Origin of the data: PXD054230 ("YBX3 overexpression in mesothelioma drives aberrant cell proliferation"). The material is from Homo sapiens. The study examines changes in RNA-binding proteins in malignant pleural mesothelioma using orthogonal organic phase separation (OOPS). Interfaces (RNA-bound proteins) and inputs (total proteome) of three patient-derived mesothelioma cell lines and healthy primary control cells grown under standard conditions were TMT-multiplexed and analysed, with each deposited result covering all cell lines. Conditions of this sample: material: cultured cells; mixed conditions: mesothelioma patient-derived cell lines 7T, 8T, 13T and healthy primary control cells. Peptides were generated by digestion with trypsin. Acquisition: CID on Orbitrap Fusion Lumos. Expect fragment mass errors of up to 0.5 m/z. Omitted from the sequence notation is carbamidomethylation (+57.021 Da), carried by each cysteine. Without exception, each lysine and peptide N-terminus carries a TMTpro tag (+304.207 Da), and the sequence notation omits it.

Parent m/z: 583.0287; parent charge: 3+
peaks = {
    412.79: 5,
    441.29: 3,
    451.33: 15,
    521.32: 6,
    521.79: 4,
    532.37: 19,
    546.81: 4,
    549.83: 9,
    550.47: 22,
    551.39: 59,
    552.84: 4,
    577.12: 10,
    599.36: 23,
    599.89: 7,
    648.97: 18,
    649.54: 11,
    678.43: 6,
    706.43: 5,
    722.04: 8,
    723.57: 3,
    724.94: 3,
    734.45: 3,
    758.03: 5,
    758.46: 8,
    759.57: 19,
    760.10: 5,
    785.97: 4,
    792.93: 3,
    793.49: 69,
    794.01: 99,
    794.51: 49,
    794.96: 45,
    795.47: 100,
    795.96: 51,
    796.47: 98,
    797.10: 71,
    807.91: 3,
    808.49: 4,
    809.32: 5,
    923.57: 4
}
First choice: SKGCGVVK
Probability correct: 99%
Formula: C58[13C]21H138N14[15N]6O20S
Calculated mass: 1746.0644 Da
Backbone bonds with an ion: 7 of 7
Protein's organism: Homo sapiens
Measured neutral mass: 1746.064 Da
Assignments: 451.33: y1; 550.47: y2; 649.54: y3; 706.43: y4; 923.57: y6; 678.43: y7^2; 412.79: b2^2; 441.29: b3^2; 521.32: b4^2; 549.83: b5^2; 599.36: b6^2; 648.97: b7^2; 532.37: y2-H2O; 577.12: p-H2O^3